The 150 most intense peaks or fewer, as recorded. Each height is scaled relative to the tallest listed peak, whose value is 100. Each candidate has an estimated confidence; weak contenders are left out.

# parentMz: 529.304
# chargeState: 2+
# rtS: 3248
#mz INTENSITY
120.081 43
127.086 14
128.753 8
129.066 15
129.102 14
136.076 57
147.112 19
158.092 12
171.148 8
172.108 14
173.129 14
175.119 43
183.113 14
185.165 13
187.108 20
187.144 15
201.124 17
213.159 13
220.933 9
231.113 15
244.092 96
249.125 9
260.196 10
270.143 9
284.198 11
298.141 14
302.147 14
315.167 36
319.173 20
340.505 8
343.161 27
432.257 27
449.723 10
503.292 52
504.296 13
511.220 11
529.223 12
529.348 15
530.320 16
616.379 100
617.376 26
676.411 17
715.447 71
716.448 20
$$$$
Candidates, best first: {"AGDVVLAISGR": "99%"}
Mods: none | Matched intensity: 62% | Bonds covered: 8 of 10 | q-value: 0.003 | Taxon: Salpingoeca rosetta | Order not shown by the fragments: A1-G2, S9-G10
Interpreted peaks: 129.066 b2+ | 158.092 y1-NH3+ | 173.129 internal IS-CO | 175.119 y1+ | 183.113 internal IS-H2O | 185.165 internal VL-CO | 201.124 internal IS | 213.159 internal VL | 244.092 b3+ | 284.198 internal VLA | 302.147 y3-NH3+ | 315.167 a4+ | 319.173 y3+ | 343.161 b4+ | 432.257 y4+ | 503.292 y5+ | 504.296 y5+ isotope | 616.379 y6+ | 715.447 y7+ | 716.448 y7+ isotope

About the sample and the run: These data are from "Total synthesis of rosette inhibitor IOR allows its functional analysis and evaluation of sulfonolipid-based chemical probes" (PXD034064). Digestion enzyme: trypsin.